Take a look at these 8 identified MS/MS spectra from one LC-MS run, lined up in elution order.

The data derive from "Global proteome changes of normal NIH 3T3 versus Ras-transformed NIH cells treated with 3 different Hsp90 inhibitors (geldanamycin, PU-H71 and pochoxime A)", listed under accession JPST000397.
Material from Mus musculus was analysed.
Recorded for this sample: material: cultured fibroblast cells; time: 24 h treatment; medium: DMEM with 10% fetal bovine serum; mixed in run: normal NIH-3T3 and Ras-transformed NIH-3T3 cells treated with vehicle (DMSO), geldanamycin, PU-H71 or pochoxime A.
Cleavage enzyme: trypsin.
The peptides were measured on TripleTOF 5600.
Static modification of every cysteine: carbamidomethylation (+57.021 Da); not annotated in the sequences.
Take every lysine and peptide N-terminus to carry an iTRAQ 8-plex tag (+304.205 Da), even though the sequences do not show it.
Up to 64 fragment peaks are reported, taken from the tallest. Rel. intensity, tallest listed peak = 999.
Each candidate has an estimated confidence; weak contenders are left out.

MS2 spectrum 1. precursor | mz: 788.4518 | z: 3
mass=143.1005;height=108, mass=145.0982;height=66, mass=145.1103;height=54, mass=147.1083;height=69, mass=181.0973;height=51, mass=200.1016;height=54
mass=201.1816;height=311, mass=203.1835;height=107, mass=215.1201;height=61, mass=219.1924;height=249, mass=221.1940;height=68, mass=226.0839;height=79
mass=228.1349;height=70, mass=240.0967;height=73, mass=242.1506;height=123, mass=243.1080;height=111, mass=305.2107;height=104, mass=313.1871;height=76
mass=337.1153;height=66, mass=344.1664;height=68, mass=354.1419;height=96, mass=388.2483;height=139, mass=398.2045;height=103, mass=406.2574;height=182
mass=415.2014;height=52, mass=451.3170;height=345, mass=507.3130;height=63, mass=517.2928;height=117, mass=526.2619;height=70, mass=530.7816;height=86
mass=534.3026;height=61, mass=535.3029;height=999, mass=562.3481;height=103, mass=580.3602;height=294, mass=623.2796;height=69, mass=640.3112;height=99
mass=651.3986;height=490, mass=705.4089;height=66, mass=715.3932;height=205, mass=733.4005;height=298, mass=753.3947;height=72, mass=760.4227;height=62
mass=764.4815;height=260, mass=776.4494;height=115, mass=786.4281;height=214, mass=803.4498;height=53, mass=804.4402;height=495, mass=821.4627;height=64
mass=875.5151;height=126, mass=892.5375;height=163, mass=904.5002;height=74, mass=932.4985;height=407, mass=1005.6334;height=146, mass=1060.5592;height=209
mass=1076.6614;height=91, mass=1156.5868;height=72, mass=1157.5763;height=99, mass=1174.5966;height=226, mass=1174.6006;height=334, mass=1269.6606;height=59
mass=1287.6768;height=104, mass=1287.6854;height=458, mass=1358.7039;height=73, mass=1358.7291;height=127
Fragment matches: 451.3170 y(1) +K, 580.3602 y(2) +E, 651.3986 y(3) +A, 764.4815 y(4) +L, 892.5375 y(5) +Q, 1005.6334 y(6) +L, 1076.6614 y(7) +A, 406.2574 b(1) +T, 535.3029 b(2) +E, 733.4005 b(4) +PT, 804.4402 b(5) +A, 932.4985 b(6) +Q, 1060.5592 b(7) +Q, 1174.6006 b(8) +N, 1287.6854 b(9) +L, 1358.7291 b(10) +A, 562.3481 y(2)-H2O, 875.5151 y(5)-NH3, 517.2928 b(2)-H2O, 715.3932 b(4)-H2O, 786.4281 b(5)-H2O, 1156.5868 b(8)-H2O, 1157.5763 b(8)-NH3, 507.3130 a(2), 705.4089 a(4), 776.4494 a(5), 904.5002 a(6), 200.1016 AQ internal, 228.1349 NL internal, 242.1506 LQ internal, 243.1080 QN internal, 313.1871 ALQ internal, 398.2045 PTAQ internal, 526.2619 PTAQQ internal, 305.2107 intact tag
Top hit: TEPTAQQNLALQLAEK - firm, 99%
Modifications: only the fixed ones
Precursor mass error: +0.8 ppm
Bonds covered: 14 of 15
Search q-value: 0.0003
Source protein: Eukaryotic translation initiation factor 3 subunit C (Eif3c, Q8R1B4)
Position in protein: 845-860
Order not shown by the fragments: P3-T4

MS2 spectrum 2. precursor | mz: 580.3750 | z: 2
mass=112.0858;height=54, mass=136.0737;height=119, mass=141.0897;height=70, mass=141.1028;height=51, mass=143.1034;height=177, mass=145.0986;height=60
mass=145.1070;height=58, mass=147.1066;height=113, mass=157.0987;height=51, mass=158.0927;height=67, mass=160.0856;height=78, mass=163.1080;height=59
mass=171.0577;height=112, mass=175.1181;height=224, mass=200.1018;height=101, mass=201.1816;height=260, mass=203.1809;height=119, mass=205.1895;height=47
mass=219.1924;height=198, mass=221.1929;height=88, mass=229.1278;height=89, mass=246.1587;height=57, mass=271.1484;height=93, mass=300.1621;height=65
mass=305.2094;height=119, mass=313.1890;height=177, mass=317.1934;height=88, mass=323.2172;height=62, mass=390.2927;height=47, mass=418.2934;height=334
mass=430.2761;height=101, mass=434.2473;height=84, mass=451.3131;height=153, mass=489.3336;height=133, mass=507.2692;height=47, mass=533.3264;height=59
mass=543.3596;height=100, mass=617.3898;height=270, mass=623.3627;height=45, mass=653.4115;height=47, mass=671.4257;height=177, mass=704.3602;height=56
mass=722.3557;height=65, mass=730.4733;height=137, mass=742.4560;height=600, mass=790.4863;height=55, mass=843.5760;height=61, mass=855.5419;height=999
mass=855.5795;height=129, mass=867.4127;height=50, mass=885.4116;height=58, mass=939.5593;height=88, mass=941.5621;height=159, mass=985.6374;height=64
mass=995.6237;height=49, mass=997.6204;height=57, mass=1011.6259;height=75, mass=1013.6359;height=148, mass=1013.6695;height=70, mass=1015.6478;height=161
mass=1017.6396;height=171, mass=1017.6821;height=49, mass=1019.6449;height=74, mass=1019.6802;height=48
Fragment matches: 175.1181 y(1) +R, 246.1587 y(2) +A, 317.1934 y(3) +A, 430.2761 y(4) +L, 543.3596 y(5) +I, 671.4257 y(6) +Q, 742.4560 y(7) +A, 418.2934 b(1) +L, 489.3336 b(2) +A, 617.3898 b(3) +Q, 730.4733 b(4) +I, 985.6374 b(7) +LAA, 158.0927 y(1)-NH3, 229.1278 y(2)-NH3, 300.1621 y(3)-NH3, 313.1890 AQI internal, 112.0858 imm. R-NH3, 305.2094 intact tag
Top hit: LAQILAAR - firm, 99%
Modifications: only the fixed ones
Precursor mass error: -3.2 ppm
Bonds covered: 7 of 7
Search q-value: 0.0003
Source protein: Deubiquitinase OTUD6B (Otud6b, Q8K2H2)
Position in protein: 139-146
Order not shown by the fragments: none

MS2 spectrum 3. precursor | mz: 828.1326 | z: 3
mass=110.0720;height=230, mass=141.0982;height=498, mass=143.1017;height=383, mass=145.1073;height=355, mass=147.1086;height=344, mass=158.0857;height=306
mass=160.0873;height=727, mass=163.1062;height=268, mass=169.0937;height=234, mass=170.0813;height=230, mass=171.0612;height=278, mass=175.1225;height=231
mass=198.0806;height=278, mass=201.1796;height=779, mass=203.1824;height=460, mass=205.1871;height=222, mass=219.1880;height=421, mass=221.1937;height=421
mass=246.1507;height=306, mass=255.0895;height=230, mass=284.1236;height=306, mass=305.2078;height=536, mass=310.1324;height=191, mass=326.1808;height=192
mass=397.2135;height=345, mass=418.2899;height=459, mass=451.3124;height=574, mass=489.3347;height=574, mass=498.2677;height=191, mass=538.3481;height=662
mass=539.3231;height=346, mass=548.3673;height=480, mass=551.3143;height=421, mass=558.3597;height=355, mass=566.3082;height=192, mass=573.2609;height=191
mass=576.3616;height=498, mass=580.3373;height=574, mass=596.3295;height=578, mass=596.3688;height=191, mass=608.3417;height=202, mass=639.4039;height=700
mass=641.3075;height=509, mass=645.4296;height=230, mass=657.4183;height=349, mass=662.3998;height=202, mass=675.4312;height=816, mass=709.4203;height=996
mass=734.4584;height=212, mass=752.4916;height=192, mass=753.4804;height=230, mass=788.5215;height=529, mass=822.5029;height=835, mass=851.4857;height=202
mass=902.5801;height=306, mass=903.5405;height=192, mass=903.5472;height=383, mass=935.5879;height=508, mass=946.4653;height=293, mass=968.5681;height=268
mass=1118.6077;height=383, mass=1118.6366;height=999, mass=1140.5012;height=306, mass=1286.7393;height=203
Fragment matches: 451.3124 y(1) +K, 538.3481 y(2) +S, 639.4039 y(3) +T, 752.4916 y(4) +L, 968.5681 y(6) +SE, 418.2899 b(1) +L, 489.3347 b(2) +A, 576.3616 b(3) +S, 675.4312 b(4) +V, 788.5215 b(5) +L, 1118.6366 b(8) +NTD, 1286.7393 b(10) +PA, 734.4584 y(4)-H2O, 558.3597 b(3)-H2O, 657.4183 b(4)-H2O, 548.3673 a(3), 284.1236 DPA internal
Top hit: LASVLNTDPALDSELTSK - firm, 99%
Modifications: only the fixed ones
Precursor mass error: -1.1 ppm
Bonds covered: 12 of 17
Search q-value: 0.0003
Order not shown by the fragments: N6-D8, P9-A10, L11-D12, S13-E14

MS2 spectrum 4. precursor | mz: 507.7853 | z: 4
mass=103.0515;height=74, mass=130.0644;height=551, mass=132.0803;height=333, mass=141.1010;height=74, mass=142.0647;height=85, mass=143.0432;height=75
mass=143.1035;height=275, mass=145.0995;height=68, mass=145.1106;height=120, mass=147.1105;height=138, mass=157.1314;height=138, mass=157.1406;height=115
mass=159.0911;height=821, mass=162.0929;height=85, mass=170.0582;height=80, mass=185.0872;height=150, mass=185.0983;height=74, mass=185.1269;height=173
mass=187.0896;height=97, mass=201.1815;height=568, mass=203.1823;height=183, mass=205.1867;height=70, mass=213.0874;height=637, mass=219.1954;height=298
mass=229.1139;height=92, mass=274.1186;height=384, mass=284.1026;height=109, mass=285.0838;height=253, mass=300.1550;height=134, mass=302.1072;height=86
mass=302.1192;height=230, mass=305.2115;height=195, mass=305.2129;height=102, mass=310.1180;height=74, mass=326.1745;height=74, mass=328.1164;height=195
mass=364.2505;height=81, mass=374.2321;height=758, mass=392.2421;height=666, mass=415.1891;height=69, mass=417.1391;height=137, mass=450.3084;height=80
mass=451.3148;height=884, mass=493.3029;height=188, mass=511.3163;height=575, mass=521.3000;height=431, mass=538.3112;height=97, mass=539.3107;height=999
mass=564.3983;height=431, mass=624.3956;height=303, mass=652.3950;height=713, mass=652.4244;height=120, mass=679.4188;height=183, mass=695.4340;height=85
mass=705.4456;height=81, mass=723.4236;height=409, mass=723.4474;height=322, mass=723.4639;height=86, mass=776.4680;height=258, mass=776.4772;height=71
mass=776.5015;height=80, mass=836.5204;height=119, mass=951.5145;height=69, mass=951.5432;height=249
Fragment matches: 451.3148 y(1) +K, 564.3983 y(2) +L, 679.4188 y(3) +D, 776.4772 y(4) +P, 392.2421 b(1) +S, 539.3107 b(2) +F, 652.3950 b(3) +L, 723.4236 b(4) +A, 836.5204 b(5) +L, 951.5432 b(6) +D, 521.3000 b(2)-H2O, 364.2505 a(1), 511.3163 a(2), 624.3956 a(3), 695.4340 a(4), 157.1314 LA-CO internal, 185.1269 LA internal, 213.0874 DP internal, 300.1550 ALD internal, 417.1391 DWD internal, 159.0911 imm. W, 305.2115 intact tag
Top hit: SFLALDWDPDLK - firm, 99%
Modifications: only the fixed ones
Precursor mass error: -3.4 ppm
Bonds covered: 10 of 11
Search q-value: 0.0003
Source protein: Ubiquitin carboxyl-terminal hydrolase 15 (Usp15, Q8R5H1)
Position in protein: 747-758
Order not shown by the fragments: W7-D8

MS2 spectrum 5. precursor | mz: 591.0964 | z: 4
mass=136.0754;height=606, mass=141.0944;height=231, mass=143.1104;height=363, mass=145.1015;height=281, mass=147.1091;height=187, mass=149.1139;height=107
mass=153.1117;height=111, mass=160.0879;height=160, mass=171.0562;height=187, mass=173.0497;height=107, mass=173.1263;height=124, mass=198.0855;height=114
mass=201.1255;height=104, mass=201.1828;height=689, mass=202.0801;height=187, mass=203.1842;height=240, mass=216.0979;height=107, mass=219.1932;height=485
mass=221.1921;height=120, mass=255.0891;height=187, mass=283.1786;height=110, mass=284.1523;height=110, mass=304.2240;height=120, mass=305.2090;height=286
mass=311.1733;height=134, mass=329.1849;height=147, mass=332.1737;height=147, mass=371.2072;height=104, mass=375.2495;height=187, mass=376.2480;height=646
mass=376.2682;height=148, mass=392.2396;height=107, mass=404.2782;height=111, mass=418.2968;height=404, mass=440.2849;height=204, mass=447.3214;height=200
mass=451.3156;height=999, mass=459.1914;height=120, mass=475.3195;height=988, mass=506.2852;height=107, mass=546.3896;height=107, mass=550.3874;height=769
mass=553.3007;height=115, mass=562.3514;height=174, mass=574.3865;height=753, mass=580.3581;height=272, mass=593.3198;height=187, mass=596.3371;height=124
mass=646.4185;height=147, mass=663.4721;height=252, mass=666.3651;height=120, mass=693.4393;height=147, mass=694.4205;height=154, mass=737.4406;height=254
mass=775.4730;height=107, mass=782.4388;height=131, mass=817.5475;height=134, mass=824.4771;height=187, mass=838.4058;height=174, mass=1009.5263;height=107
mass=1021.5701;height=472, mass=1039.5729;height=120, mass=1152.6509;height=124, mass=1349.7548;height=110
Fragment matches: 451.3156 y(1) +K, 550.3874 y(2) +V, 663.4721 y(3) +I, 376.2480 b(1) +A, 475.3195 b(2) +V, 574.3865 b(3) +V, 737.4406 b(4) +Y, 824.4771 b(5) +S, 1039.5729 b(7) +NT, 1152.6509 b(8) +I, 817.5475 y(5)-CH4SO, 1021.5701 b(7)-H2O, 1349.7548 b(10)-H2O, 447.3214 a(2), 546.3896 a(3), 198.0855 NT-H2O internal, 202.0801 SN internal, 216.0979 NT internal, 136.0754 imm. Y
Top hit: AVVYSNTIQSIM[+15.9949]AIVK - firm, 99%
Modifications: oxidation on M12
Precursor mass error: -1.4 ppm
Bonds covered: 10 of 15
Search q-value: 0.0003
Source protein: Guanine nucleotide-binding protein G(i) subunit alpha-2 (Gnai2, P08752)
Position in protein: 71-86
Order not shown by the fragments: N6-T7, Q9-A13

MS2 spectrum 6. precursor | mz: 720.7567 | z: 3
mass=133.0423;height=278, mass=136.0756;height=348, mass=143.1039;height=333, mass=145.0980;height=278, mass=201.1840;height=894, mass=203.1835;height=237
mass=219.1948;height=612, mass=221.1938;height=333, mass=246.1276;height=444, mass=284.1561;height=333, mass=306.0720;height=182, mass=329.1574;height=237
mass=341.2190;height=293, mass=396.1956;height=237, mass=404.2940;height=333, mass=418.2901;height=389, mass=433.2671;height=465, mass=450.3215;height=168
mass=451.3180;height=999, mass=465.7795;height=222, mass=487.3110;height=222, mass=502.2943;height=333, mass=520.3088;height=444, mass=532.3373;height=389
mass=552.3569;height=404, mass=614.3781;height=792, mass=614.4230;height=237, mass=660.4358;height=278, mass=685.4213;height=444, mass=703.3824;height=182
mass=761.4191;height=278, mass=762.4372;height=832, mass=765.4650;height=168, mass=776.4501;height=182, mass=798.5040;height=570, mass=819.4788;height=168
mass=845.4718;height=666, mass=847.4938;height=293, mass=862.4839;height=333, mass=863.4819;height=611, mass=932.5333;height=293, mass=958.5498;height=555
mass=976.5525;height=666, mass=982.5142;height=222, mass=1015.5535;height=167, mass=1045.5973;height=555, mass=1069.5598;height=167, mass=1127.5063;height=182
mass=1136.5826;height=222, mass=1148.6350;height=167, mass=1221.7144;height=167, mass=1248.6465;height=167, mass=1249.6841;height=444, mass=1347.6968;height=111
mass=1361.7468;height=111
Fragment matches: 451.3180 y(1) +K, 614.3781 y(2) +Y, 685.4213 y(3) +A, 798.5040 y(4) +L, 433.2671 b(1) +Q, 520.3088 b(2) +S, 762.4372 b(4) +LE, 863.4819 b(5) +T, 976.5525 b(6) +I, 1136.5826 b(7) +C, 1249.6841 b(8) +L, 502.2943 b(2)-H2O, 845.4718 b(5)-H2O, 958.5498 b(6)-H2O, 133.0423 imm. C(cam), 136.0756 imm. Y
Top hit: QSLETICLLLAYK - firm, 99%
Modifications: only the fixed ones
Precursor mass error: -0.1 ppm
Bonds covered: 11 of 12
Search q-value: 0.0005
Order not shown by the fragments: L3-E4

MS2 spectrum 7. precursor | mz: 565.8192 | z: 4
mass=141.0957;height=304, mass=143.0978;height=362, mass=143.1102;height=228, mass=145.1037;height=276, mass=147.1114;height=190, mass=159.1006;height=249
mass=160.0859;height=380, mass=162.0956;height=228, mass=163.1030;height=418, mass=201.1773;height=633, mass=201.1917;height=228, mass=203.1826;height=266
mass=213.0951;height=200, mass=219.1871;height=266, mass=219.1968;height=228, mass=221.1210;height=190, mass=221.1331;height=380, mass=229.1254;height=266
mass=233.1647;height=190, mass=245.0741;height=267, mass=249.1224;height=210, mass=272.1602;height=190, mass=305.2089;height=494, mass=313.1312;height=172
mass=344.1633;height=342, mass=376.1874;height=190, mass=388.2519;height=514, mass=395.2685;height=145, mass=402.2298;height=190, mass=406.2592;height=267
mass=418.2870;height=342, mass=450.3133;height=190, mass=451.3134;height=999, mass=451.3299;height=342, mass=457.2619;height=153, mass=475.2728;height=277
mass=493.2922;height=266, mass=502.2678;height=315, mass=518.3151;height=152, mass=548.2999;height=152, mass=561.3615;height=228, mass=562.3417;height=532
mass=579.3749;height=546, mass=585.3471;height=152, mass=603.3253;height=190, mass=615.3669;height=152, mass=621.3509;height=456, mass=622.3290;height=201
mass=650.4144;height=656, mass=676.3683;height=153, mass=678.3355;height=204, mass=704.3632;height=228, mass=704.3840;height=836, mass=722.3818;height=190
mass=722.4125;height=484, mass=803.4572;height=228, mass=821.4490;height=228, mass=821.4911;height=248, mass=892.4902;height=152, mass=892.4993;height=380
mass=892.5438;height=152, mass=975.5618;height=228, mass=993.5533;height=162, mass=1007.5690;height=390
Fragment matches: 451.3134 y(1) +K, 579.3749 y(2) +Q, 650.4144 y(3) +A, 892.5438 y(5) +EL, 1007.5690 y(6) +D, 406.2592 b(1) +T, 493.2922 b(2) +S, 621.3509 b(3) +Q, 892.4993 b(6) +TVA, 993.5533 b(7) +T, 562.3417 y(2)-NH3, 676.3683 y(9)-NH3 2+, 475.2728 b(2)-H2O, 704.3840 b(4)-H2O, 803.4572 b(5)-H2O, 272.1602 TVA internal, 376.1874 FLD internal
Top hit: TSQTVATFLDELAQK - firm, 99%
Modifications: only the fixed ones
Precursor mass error: -4.2 ppm
Bonds covered: 10 of 14
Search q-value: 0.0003
Source protein: Thimet oligopeptidase (Thop1, Q8C1A5)
Position in protein: 287-301
Order not shown by the fragments: T4-A6, F8-L9, E11-L12

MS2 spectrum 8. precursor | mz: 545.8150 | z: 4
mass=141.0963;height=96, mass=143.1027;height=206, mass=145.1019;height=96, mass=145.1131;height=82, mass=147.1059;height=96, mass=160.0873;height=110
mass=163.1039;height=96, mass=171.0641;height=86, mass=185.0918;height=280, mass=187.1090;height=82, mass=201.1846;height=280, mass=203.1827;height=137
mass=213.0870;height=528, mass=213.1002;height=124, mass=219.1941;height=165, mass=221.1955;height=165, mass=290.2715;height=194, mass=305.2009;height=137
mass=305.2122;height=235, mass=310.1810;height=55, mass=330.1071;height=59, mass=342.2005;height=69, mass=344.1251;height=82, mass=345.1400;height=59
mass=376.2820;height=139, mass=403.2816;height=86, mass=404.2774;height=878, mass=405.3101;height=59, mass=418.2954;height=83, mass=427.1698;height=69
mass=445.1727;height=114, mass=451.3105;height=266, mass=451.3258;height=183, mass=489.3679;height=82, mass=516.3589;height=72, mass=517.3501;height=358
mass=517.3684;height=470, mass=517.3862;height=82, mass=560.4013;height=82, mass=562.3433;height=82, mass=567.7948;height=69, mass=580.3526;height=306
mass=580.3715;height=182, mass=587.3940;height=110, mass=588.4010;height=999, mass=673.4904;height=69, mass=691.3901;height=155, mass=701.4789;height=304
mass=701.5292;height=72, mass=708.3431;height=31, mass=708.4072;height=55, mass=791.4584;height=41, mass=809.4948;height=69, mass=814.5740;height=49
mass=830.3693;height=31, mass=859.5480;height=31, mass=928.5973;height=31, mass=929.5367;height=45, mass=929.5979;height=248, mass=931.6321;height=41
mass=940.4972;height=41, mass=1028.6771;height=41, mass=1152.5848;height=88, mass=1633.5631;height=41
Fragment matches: 451.3258 y(1) +K, 580.3526 y(2) +E, 708.4072 y(3) +Q, 940.4972 y(5) +MT, 1152.5848 y(7) +PD, 404.2774 b(1) +V, 517.3684 b(2) +L, 588.4010 b(3) +A, 701.4789 b(4) +L, 814.5740 b(5) +L, 929.5979 b(6) +D, 1028.6771 b(7) +V, 562.3433 y(2)-H2O, 691.3901 y(3)-NH3, 791.4584 y(4)-H2O, 567.7948 y(7)-H2O 2+, 376.2820 a(1), 489.3679 a(2), 560.4013 a(3), 673.4904 a(4), 185.0918 PD-CO internal, 213.0870 PD internal, 342.2005 LLD internal, 344.1251 PDM internal, 445.1727 PDMT internal, 305.2122 intact tag
Top hit: VLALLDVPDMTQEK - firm, 99%
Modifications: only the fixed ones
Precursor mass error: -3.4 ppm
Bonds covered: 11 of 13
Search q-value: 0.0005
Source protein: Golgi-resident adenosine 3',5'-bisphosphate 3'-phosphatase (Bpnt2, Q80V26)
Position in protein: 271-284
Order not shown by the fragments: P8-D9, M10-T11